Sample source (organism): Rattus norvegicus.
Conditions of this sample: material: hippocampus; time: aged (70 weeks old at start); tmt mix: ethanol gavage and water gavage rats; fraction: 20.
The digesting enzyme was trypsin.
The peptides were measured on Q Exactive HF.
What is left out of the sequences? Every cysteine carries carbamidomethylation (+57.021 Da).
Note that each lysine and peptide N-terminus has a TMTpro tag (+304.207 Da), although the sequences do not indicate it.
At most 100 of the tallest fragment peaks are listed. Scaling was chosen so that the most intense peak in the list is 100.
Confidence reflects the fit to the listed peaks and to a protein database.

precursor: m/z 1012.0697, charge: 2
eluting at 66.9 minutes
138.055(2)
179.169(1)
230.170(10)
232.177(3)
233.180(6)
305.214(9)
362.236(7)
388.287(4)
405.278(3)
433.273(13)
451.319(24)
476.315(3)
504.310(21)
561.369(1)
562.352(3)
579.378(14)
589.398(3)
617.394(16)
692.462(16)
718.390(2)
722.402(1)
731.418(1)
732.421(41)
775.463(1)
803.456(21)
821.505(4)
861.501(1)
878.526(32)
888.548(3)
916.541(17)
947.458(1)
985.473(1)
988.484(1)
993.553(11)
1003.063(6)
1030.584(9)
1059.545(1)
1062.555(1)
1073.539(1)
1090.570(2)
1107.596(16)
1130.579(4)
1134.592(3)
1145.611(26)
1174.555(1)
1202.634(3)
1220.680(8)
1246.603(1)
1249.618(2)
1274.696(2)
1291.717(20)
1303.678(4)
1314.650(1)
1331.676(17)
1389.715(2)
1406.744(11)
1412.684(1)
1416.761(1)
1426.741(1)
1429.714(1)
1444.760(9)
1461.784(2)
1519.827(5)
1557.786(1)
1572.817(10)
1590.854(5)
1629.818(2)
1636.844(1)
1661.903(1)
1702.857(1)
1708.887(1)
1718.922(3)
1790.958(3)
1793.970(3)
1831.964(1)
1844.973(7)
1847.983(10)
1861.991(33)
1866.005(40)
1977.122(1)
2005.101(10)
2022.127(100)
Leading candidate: GAAIDALNDGELQK (confidence 99%)
Calculated monoisotopic mass: 2022.1243 Da; Explained intensity: 61%; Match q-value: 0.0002; Measured neutral mass: 2022.125 Da; Residues the ladder does not order: none
Marked peaks:
ion	m/z
y1	451.319
y2	579.378
y3	692.462
y4	821.505
y5	878.526
y6	993.553
y7	1107.596
y8	1220.680
y9	1291.717
y10	1406.744
y11	1519.827
y12	1590.854
y13	1661.903
b1	362.236
b2	433.273
b3	504.310
b4	617.394
b5	732.421
b6	803.456
b7	916.541
b8	1030.584
b9	1145.611
b10	1202.634
b11	1331.676
b12	1444.760
b13	1572.817
y2-H2O	561.369
y2-NH3	562.352
y5-NH3	861.501
y7-NH3	1090.570
y9-NH3	1274.696
y10-NH3	1389.715
b11-NH3	1314.650
b12-H2O	1426.741
a2	405.278
a3	476.315
a4	589.398
a6	775.463
a7	888.548
a11	1303.678
a12	1416.761
precursor-H2O²⁺	1003.063
cleaved tag	305.214